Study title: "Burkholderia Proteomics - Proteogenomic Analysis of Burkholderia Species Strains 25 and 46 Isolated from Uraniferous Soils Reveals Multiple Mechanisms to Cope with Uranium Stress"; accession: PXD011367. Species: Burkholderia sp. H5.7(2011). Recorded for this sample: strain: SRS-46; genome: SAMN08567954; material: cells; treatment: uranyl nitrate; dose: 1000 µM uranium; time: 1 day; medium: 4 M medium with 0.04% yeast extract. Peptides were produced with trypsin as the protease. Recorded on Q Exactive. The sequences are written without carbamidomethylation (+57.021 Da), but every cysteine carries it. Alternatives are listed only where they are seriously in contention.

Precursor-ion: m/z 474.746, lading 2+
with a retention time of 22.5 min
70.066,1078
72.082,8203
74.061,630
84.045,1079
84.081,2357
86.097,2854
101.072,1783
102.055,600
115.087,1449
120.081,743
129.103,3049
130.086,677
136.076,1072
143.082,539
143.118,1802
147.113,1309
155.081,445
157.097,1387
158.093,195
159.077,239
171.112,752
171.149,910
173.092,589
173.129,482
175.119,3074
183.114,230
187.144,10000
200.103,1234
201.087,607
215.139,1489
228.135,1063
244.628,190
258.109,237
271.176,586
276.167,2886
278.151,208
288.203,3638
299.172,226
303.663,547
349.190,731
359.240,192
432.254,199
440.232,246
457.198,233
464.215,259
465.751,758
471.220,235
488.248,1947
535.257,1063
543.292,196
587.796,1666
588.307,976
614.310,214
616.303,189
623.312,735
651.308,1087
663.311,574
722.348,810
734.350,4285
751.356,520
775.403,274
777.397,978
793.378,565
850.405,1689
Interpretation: TIAQADAMK - 0.99
Modified residues: none
Elemental formula: C39H69N11O14S
Calculated mass: 947.4746 Da
Cleavages seen: 7 of 8
Order not fixed by the main ion series: T1-I2
Peak labels: 147.113 [y1] | 278.151 [y2] | 349.190 [y3] | 464.215 [y4] | 535.257 [y5] | 663.311 [y6] | 734.350 [y7] | 215.139 [b2] | 129.103 [y1-H2O] | 130.086 [y1-NH3] | 74.061 [a1] | 187.144 [a2] | 258.109 [int(ADA)] | 84.045 [imm Q-NH3] | 84.081 [imm K-NH3] | 86.097 [imm L/I] | 101.072 [imm Q]